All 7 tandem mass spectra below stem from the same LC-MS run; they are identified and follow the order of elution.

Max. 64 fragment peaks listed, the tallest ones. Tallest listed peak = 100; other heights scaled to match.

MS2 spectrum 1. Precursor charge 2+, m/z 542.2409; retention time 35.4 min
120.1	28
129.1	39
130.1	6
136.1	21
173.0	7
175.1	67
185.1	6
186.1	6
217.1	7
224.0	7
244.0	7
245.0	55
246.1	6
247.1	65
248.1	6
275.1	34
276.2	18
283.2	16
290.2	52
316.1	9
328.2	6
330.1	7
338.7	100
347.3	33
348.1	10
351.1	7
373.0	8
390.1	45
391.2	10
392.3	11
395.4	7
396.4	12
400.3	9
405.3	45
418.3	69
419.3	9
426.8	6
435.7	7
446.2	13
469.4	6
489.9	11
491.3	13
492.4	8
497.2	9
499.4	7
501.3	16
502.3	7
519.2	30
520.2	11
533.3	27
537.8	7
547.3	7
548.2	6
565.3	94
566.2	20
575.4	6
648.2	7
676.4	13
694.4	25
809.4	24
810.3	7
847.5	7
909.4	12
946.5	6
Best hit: [-17.0265]-QYDEFKDR - 0.99
Elemental formula: C48H66N12O17 | Mass error: +0.3 ppm | Bonds covered: 6 of 7 | Protein: Transcription termination/antitermination protein NusA (nusA, A0A7Y7URZ5) | Order not shown by the fragments: Q1-Y2
Identified fragments:
120.1	28	immonium F
129.1	39	n/a
130.1	6	n/a
136.1	21	immonium Y
173.0	7	n/a
175.1	67	y1
185.1	6	n/a
186.1	6	n/a
217.1	7	n/a
224.0	7	n/a
244.0	7	n/a
245.0	55	n/a
246.1	6	n/a
247.1	65	a2
248.1	6	n/a
275.1	34	b2
276.2	18	n/a
283.2	16	y4 2+
290.2	52	y2
316.1	9	n/a
328.2	6	n/a
330.1	7	n/a
338.7	100	n/a
347.3	33	n/a
348.1	10	n/a
351.1	7	n/a
373.0	8	b3-NH3
390.1	45	b3
391.2	10	b3 isotope
392.3	11	n/a
395.4	7	n/a
396.4	12	y6-H2O 2+
400.3	9	n/a
405.3	45	y6 2+
418.3	69	y3
419.3	9	y3 isotope
426.8	6	n/a
435.7	7	n/a
446.2	13	n/a
469.4	6	n/a
489.9	11	n/a
491.3	13	n/a
492.4	8	n/a
497.2	9	n/a
499.4	7	n/a
501.3	16	n/a
502.3	7	n/a
519.2	30	b4
520.2	11	b4 isotope
533.3	27	parent-H2O 2+
537.8	7	n/a
547.3	7	y4-H2O
548.2	6	n/a
565.3	94	y4
566.2	20	y4 isotope
575.4	6	n/a
648.2	7	b5-H2O
676.4	13	y5-H2O
694.4	25	y5
809.4	24	y6
810.3	7	y6 isotope
847.5	7	n/a
909.4	12	b7
946.5	6	n/a

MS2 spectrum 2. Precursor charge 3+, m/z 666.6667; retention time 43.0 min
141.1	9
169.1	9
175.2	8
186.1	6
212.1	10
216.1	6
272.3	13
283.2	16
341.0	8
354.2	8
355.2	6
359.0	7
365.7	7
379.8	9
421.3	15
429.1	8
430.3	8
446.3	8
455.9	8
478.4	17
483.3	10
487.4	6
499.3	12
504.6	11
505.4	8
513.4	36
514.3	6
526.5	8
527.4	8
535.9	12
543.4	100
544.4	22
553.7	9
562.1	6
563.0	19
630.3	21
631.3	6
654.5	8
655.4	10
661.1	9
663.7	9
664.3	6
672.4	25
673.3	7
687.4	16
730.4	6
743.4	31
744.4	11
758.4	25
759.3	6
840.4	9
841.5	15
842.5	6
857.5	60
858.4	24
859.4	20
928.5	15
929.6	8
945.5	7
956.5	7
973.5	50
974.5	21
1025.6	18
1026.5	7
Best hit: NRDIMGATNPANAEPGTIR - 0.99
Elemental formula: C81H136N28O29S | Mass error: +1.7 ppm | Bonds covered: 12 of 18 | Order not shown by the fragments: N1-I4, T8-N9, G16-I18
Identified fragments:
141.1	9	n/a
169.1	9	n/a
175.2	8	y1
186.1	6	n/a
212.1	10	n/a
216.1	6	n/a
272.3	13	y5 2+
283.2	16	n/a
341.0	8	n/a
354.2	8	n/a
355.2	6	n/a
359.0	7	n/a
365.7	7	n/a
379.8	9	b7 2+
421.3	15	n/a
429.1	8	n/a
430.3	8	n/a
446.3	8	y4
455.9	8	y9-H2O 2+
478.4	17	b9-H2O 2+
483.3	10	n/a
487.4	6	b9 2+
499.3	12	b4
504.6	11	n/a
505.4	8	n/a
513.4	36	y10 2+
514.3	6	n/a
526.5	8	n/a
527.4	8	n/a
535.9	12	b10 2+
543.4	100	y5
544.4	22	y5 isotope
553.7	9	n/a
562.1	6	n/a
563.0	19	n/a
630.3	21	b5
631.3	6	b5 isotope
654.5	8	n/a
655.4	10	n/a
661.1	9	n/a
663.7	9	n/a
664.3	6	n/a
672.4	25	y6
673.3	7	y6 isotope
687.4	16	b6
730.4	6	a7
743.4	31	y7
744.4	11	y7 isotope
758.4	25	b7
759.3	6	b7 isotope
840.4	9	y8-NH3
841.5	15	b8-H2O
842.5	6	b8-H2O isotope
857.5	60	y8
858.4	24	y8 isotope
859.4	20	n/a
928.5	15	y9
929.6	8	y9 isotope
945.5	7	n/a
956.5	7	b9-NH3
973.5	50	b9
974.5	21	b9 isotope
1025.6	18	y10
1026.5	7	y10 isotope

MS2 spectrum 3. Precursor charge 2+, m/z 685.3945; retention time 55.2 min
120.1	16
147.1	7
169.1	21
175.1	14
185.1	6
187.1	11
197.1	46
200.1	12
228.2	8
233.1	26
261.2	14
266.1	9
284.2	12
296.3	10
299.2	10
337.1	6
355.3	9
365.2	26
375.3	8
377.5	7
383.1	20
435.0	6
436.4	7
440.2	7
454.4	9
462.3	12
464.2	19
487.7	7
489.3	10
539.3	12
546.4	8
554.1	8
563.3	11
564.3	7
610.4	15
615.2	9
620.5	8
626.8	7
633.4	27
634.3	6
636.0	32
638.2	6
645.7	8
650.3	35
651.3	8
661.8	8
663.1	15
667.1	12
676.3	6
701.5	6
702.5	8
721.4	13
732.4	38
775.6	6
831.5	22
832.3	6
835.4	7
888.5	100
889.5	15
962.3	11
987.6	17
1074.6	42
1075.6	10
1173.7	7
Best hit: VPVSVGVVSGSNLR - 0.99
Elemental formula: C59H104N18O19 | Mass error: +1.4 ppm | Bonds covered: 11 of 13 | Order not shown by the fragments: S11-L13
Identified fragments:
120.1	16	n/a
147.1	7	n/a
169.1	21	a2
175.1	14	y1
185.1	6	n/a
187.1	11	n/a
197.1	46	b2
200.1	12	n/a
228.2	8	n/a
233.1	26	n/a
261.2	14	n/a
266.1	9	n/a
284.2	12	n/a
296.3	10	b3
299.2	10	n/a
337.1	6	n/a
355.3	9	a4
365.2	26	b4-H2O
375.3	8	n/a
377.5	7	n/a
383.1	20	n/a
435.0	6	n/a
436.4	7	n/a
440.2	7	n/a
454.4	9	a5
462.3	12	n/a
464.2	19	b5-H2O
487.7	7	n/a
489.3	10	y4
539.3	12	b6
546.4	8	y5
554.1	8	n/a
563.3	11	n/a
564.3	7	n/a
610.4	15	a7
615.2	9	n/a
620.5	8	b7-H2O
626.8	7	n/a
633.4	27	y6
634.3	6	y6 isotope
636.0	32	y13 2+
638.2	6	n/a
645.7	8	n/a
650.3	35	n/a
651.3	8	n/a
661.8	8	n/a
663.1	15	n/a
667.1	12	n/a
676.3	6	n/a
701.5	6	n/a
702.5	8	n/a
721.4	13	n/a
732.4	38	y7
775.6	6	n/a
831.5	22	y8
832.3	6	n/a
835.4	7	n/a
888.5	100	y9
889.5	15	y9 isotope
962.3	11	n/a
987.6	17	y10
1074.6	42	y11
1075.6	10	y11 isotope
1173.7	7	y12

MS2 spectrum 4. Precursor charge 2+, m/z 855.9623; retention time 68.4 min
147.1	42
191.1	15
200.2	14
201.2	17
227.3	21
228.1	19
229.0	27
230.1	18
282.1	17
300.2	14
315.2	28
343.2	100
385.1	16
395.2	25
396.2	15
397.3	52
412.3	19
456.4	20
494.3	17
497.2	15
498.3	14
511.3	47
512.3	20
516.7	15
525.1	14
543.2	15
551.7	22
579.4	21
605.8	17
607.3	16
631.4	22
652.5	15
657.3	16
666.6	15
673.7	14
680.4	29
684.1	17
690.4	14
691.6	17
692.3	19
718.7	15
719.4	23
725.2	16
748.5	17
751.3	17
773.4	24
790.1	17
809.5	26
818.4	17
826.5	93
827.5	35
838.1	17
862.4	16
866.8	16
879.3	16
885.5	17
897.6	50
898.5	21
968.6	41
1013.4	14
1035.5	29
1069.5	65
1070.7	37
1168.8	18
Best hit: INDLSVTAAPFANHLK - 0.99
Elemental formula: C77H123N21O23 | Mass error: -0.0 ppm | Bonds covered: 11 of 15 | Protein: YceI family protein (N4G62_11365, A0ABU5LRR0) | Order not shown by the fragments: I1-N2, P10-A12, H14-L15
Identified fragments:
147.1	42	y1
191.1	15	n/a
200.2	14	a2
201.2	17	n/a
227.3	21	n/a
228.1	19	b2
229.0	27	n/a
230.1	18	n/a
282.1	17	n/a
300.2	14	n/a
315.2	28	a3
343.2	100	b3
385.1	16	n/a
395.2	25	n/a
396.2	15	n/a
397.3	52	y3
412.3	19	n/a
456.4	20	b4
494.3	17	y4-NH3
497.2	15	n/a
498.3	14	n/a
511.3	47	y4
512.3	20	y4 isotope
516.7	15	n/a
525.1	14	n/a
543.2	15	b5
551.7	22	n/a
579.4	21	n/a
605.8	17	n/a
607.3	16	n/a
631.4	22	n/a
652.5	15	n/a
657.3	16	n/a
666.6	15	n/a
673.7	14	n/a
680.4	29	n/a
684.1	17	n/a
690.4	14	n/a
691.6	17	n/a
692.3	19	n/a
718.7	15	n/a
719.4	23	n/a
725.2	16	n/a
748.5	17	n/a
751.3	17	n/a
773.4	24	n/a
790.1	17	n/a
809.5	26	n/a
818.4	17	n/a
826.5	93	y7
827.5	35	y7 isotope
838.1	17	n/a
862.4	16	n/a
866.8	16	n/a
879.3	16	n/a
885.5	17	b9
897.6	50	y8
898.5	21	y8 isotope
968.6	41	y9
1013.4	14	n/a
1035.5	29	n/a
1069.5	65	y10
1070.7	37	y10 isotope
1168.8	18	y11

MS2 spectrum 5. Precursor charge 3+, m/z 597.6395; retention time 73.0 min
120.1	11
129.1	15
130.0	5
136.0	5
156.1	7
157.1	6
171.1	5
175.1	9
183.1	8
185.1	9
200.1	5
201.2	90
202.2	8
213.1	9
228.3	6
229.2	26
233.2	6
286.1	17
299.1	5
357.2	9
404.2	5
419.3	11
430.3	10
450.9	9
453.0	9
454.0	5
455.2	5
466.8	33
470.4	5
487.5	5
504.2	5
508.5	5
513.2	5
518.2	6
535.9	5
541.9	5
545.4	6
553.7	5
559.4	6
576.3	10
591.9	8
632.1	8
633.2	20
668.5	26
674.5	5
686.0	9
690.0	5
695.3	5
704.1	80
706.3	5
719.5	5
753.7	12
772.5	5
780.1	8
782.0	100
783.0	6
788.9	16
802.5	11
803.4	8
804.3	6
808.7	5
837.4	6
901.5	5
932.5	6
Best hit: DIGVAAIAQDYEDVRR - 0.99
Elemental formula: C76H123N23O27 | Mass error: +0.4 ppm | Bonds covered: 11 of 15 | Protein: HAD family phosphatase (N4G62_10565, A0ABU5LR94) | Order not shown by the fragments: D1-I2, A8-D10, V14-R15
Identified fragments:
120.1	11	n/a
129.1	15	n/a
130.0	5	n/a
136.0	5	immonium Y
156.1	7	n/a
157.1	6	n/a
171.1	5	n/a
175.1	9	y1
183.1	8	n/a
185.1	9	n/a
200.1	5	n/a
201.2	90	a2
202.2	8	n/a
213.1	9	n/a
228.3	6	n/a
229.2	26	b2
233.2	6	n/a
286.1	17	b3
299.1	5	n/a
357.2	9	a4
404.2	5	n/a
419.3	11	y6 2+
430.3	10	y3
450.9	9	n/a
453.0	9	n/a
454.0	5	n/a
455.2	5	n/a
466.8	33	n/a
470.4	5	n/a
487.5	5	n/a
504.2	5	n/a
508.5	5	n/a
513.2	5	n/a
518.2	6	n/a
535.9	5	n/a
541.9	5	n/a
545.4	6	y4
553.7	5	n/a
559.4	6	n/a
576.3	10	y9 2+
591.9	8	n/a
632.1	8	n/a
633.2	20	y10 2+
668.5	26	y11 2+
674.5	5	y5
686.0	9	n/a
690.0	5	n/a
695.3	5	n/a
704.1	80	y12 2+
706.3	5	n/a
719.5	5	n/a
753.7	12	y13 2+
772.5	5	n/a
780.1	8	n/a
782.0	100	y14 2+
783.0	6	n/a
788.9	16	n/a
802.5	11	n/a
803.4	8	n/a
804.3	6	n/a
808.7	5	n/a
837.4	6	y6
901.5	5	n/a
932.5	6	n/a

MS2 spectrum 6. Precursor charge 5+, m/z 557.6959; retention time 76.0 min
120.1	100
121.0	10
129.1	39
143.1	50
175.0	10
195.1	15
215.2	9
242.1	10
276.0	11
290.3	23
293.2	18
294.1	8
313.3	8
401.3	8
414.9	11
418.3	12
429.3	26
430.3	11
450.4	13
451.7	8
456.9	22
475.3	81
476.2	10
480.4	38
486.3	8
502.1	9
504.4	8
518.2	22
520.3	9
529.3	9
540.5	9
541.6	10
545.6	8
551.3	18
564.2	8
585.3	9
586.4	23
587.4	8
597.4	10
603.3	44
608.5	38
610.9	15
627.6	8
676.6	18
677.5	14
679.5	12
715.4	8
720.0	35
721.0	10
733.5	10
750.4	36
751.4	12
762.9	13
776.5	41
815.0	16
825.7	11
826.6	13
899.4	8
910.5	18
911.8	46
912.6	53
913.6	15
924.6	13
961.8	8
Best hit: GHVIFHHAPSHFALVGDVLFQGSVGR - 0.99
Elemental formula: C129H190N38O32 | Mass error: +0.8 ppm | Bonds covered: 13 of 25 | Order not shown by the fragments: G1-H2, V3-H7, P9-H11, F12-A13, V15-D17, S23-G25
Identified fragments:
120.1	100	immonium F
121.0	10	n/a
129.1	39	n/a
143.1	50	n/a
175.0	10	y1
195.1	15	b2
215.2	9	y2-NH3
242.1	10	n/a
276.0	11	n/a
290.3	23	n/a
293.2	18	n/a
294.1	8	n/a
313.3	8	n/a
401.3	8	y4-NH3
414.9	11	b7 2+
418.3	12	y4
429.3	26	n/a
430.3	11	n/a
450.4	13	b8 2+
451.7	8	n/a
456.9	22	n/a
475.3	81	y5
476.2	10	y5 isotope
480.4	38	b13 3+
486.3	8	n/a
502.1	9	n/a
504.4	8	n/a
518.2	22	b14 3+
520.3	9	n/a
529.3	9	n/a
540.5	9	n/a
541.6	10	n/a
545.6	8	n/a
551.3	18	n/a
564.2	8	n/a
585.3	9	y6-H2O
586.4	23	y6-NH3
587.4	8	y6-NH3 isotope
597.4	10	n/a
603.3	44	y6
608.5	38	b17 3+
610.9	15	b11 2+
627.6	8	n/a
676.6	18	n/a
677.5	14	n/a
679.5	12	n/a
715.4	8	n/a
720.0	35	b13 2+
721.0	10	n/a
733.5	10	n/a
750.4	36	y7
751.4	12	y7 isotope
762.9	13	n/a
776.5	41	b14 2+
815.0	16	n/a
825.7	11	n/a
826.6	13	n/a
899.4	8	b8
910.5	18	n/a
911.8	46	b17 2+
912.6	53	n/a
913.6	15	n/a
924.6	13	n/a
961.8	8	b18 2+

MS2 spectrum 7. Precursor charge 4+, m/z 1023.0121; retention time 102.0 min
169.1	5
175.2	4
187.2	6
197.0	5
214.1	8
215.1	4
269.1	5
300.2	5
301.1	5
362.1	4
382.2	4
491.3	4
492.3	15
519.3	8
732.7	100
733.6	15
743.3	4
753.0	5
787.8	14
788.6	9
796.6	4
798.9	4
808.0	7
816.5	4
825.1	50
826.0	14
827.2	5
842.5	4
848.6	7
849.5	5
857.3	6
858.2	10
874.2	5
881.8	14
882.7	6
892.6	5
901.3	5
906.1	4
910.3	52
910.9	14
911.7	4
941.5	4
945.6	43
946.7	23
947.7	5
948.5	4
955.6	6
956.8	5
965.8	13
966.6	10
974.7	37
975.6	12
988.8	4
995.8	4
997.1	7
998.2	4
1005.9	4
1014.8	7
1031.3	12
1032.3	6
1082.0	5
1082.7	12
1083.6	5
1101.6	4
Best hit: VNSC[+57.0215]LTLAVMHQDDEITTIEGLGQPGNLHPLQDAFVR - 0.99
Elemental formula: C176H282N50O58S2 | Mass error: +2.4 ppm | Bonds covered: 12 of 36 | Protein: 2Fe-2S iron-sulfur cluster-binding protein (N4G62_02780, A0ABU5LLY9) | Order not shown by the fragments: V1-N2, S3-T18, G23-Q24, P25-L28, L31-D33, A34-V36
Identified fragments:
169.1	5	n/a
175.2	4	y1
187.2	6	n/a
197.0	5	n/a
214.1	8	b2
215.1	4	n/a
269.1	5	n/a
300.2	5	n/a
301.1	5	n/a
362.1	4	n/a
382.2	4	n/a
491.3	4	n/a
492.3	15	y4
519.3	8	n/a
732.7	100	y13 2+
733.6	15	n/a
743.3	4	n/a
753.0	5	n/a
787.8	14	n/a
788.6	9	n/a
796.6	4	n/a
798.9	4	n/a
808.0	7	n/a
816.5	4	n/a
825.1	50	y15 2+
826.0	14	n/a
827.2	5	n/a
842.5	4	b8-NH3
848.6	7	y7
849.5	5	y7 isotope
857.3	6	n/a
858.2	10	n/a
874.2	5	n/a
881.8	14	y16 2+
882.7	6	n/a
892.6	5	n/a
901.3	5	n/a
906.1	4	n/a
910.3	52	y17 2+
910.9	14	n/a
911.7	4	n/a
941.5	4	b9-NH3
945.6	43	y8
946.7	23	y8 isotope
947.7	5	n/a
948.5	4	n/a
955.6	6	n/a
956.8	5	n/a
965.8	13	y18-H2O 2+
966.6	10	n/a
974.7	37	y18 2+
975.6	12	n/a
988.8	4	n/a
995.8	4	n/a
997.1	7	n/a
998.2	4	n/a
1005.9	4	n/a
1014.8	7	n/a
1031.3	12	y19 2+
1032.3	6	n/a
1082.0	5	n/a
1082.7	12	y9
1083.6	5	y9 isotope
1101.6	4	n/a

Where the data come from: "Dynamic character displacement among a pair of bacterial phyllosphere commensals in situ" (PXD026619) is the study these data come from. Organisms in this study: Rhizobium sp. Leaf68 and Sphingomonas sp. Leaf257. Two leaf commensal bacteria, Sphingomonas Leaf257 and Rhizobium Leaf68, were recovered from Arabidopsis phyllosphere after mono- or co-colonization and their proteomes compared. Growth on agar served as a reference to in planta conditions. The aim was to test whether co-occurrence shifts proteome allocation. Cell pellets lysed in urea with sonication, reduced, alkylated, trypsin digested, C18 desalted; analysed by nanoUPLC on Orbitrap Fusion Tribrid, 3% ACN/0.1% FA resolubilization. Peptides were generated by digestion with trypsin. Instrument: Orbitrap Fusion; fragmentation: HCD. Low-resolution MS/MS; allow 0.5 m/z on fragment masses.